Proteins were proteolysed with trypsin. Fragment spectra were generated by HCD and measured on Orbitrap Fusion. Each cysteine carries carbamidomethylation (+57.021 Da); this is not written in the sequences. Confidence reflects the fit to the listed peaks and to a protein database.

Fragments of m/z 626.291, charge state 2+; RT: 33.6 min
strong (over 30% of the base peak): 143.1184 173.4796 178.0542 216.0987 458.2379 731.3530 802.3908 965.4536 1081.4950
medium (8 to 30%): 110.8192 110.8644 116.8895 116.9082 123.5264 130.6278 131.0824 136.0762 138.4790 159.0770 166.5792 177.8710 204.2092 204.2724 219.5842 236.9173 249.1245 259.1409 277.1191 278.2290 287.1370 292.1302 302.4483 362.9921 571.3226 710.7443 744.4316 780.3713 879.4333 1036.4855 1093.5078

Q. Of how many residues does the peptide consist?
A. 12 amino acid residues.

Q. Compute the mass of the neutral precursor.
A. It comes to 1250.567 Da, via (m/z − 1.00728) × 2.

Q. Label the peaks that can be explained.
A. 458.2379: y4; 571.3226: y5 +L; 731.3530: y6 +C; 802.3908: y7 +A; 965.4536: y8 +Y; 1036.4855: y9 +A; 1093.5078: y10 +G; 159.0770: b2 +SA; 216.0987: b3 +G; 287.1370: b4 +A; 131.0824: a2; 259.1409: a4; 292.1302: internal-GAY; 136.0762: immonium Y

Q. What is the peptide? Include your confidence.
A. SAGAYACLPEGR (confident, 99%)

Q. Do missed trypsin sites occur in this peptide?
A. Missed cleavages: none.